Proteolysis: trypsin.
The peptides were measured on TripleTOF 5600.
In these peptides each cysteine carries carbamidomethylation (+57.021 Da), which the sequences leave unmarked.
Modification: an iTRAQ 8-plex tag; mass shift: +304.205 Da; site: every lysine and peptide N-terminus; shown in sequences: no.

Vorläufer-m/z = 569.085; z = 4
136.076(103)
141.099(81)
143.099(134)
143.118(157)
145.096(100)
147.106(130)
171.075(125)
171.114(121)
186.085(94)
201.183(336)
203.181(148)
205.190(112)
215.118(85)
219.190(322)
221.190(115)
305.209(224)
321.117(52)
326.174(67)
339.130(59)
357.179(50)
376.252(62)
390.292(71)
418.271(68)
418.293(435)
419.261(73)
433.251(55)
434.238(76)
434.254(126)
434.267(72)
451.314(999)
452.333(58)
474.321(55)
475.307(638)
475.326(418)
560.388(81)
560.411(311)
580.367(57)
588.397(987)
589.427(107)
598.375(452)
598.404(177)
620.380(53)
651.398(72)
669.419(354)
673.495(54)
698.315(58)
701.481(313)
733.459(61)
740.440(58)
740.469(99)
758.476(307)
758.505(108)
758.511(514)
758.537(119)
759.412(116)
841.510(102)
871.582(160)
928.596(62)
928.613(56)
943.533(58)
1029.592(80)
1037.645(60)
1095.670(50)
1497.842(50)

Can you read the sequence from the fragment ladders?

With m/z 569.085 and charge 4+, the precursor has a neutral mass of 2272.311 Da.

Starting from water plus a proton (19.018), the y series reads from the C-terminus:
y1 451.314: +432.296 = K(+304.21)
y2 598.375: +147.061 = F
y3 669.419: +71.044 = A
y4 740.469: +71.050 = A
y5 841.510: +101.041 = T
y7 1029.592: +188.082 = a gap (could be S + T, in either order)
Spacing between the final y ion and MH+: 1243.73 = a stretch of undetermined residues

From a start of one proton (1.007), the b ions read from the N-terminal end:
b1 418.293: +417.286 = L/I with the terminal +304.21
b2 475.326: +57.033 = G
b3 588.397: +113.071 = L/I
b4 701.481: +113.084 = L/I
b5 758.505: +57.024 = G
b6 871.582: +113.077 = L/I
b7 928.613: +57.031 = G

Joining the ladders at b 928.613 and y 1029.592: 316.12 = a gap (could be C(+57.02) + R, in either order)

Together the steps give LGLLGLG(316.12 Da)(188.082 Da)TAAFK, with each open stretch written as its mass. Leu and Ile weigh the same, so both are written L.

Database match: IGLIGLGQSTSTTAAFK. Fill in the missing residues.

316.12: QST, 316.138 by calculation
188.082: ST, 188.080 by calculation
The peptide's calculated mass is 2272.325 Da.

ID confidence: 99%
Identified fragments: 186.085 (internal GQ) | 305.209 (tag ion) | 390.292 (a_1) | 418.293 (b_1) | 451.314 (y_1) | 475.326 (b_2) | 560.411 (a_3) | 588.397 (b_3) | 598.375 (y_2) | 669.419 (y_3) | 701.481 (b_4) | 740.469 (y_4) | 758.505 (b_5) | 841.510 (y_5) | 871.582 (b_6) | 928.613 (b_7) | 1029.592 (y_7) | 1497.842 (y_12-H2O)